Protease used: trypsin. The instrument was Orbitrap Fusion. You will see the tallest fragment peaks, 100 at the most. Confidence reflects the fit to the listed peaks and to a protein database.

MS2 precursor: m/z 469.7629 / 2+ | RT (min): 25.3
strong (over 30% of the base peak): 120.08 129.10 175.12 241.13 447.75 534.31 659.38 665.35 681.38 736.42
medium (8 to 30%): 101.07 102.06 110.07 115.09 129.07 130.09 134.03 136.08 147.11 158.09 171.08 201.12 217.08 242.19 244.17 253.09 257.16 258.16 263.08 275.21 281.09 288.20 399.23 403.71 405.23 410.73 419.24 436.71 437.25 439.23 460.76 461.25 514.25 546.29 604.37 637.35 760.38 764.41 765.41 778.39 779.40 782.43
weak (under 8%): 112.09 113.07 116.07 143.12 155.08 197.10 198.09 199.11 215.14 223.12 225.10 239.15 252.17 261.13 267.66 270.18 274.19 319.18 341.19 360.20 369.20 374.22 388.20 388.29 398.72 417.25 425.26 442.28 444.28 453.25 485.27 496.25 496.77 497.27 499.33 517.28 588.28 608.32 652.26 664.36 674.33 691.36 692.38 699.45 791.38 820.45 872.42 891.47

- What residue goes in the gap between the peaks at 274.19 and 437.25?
  Difference 163.06, in line with tyrosine (Y) (residue mass 163.06).

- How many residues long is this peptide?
  7 residues.

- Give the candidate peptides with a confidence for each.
  TRFPYVR [very high, 99%]

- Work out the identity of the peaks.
  Imm-R-NH3 112.09
Imm-F 120.08
Imm-Y 136.08
y1-NH3 158.09
y1 175.12
b2-NH3 241.13
y2-NH3 257.16
b2 258.16
PY internal 261.13
y4++ 267.66
y2 274.19
y5++ 341.19
b3-NH3 388.20
b3 405.23
y6-NH3++ 410.73
y6++ 419.24
y3 437.25
parent-H2O++ 460.76
y4-NH3 517.28
y4 534.31
a5 637.35
y5-NH3 664.36
b5 665.35
y5 681.38
a6 736.42
b6 764.41
y6-NH3 820.45

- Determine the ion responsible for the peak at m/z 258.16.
  Identity of m/z 258.16: b2 - the first 2 residues (TR), charge 1+.

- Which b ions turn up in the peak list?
  b2, b3, b5 and b6.

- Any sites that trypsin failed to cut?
  Count: 1. Location: after R2.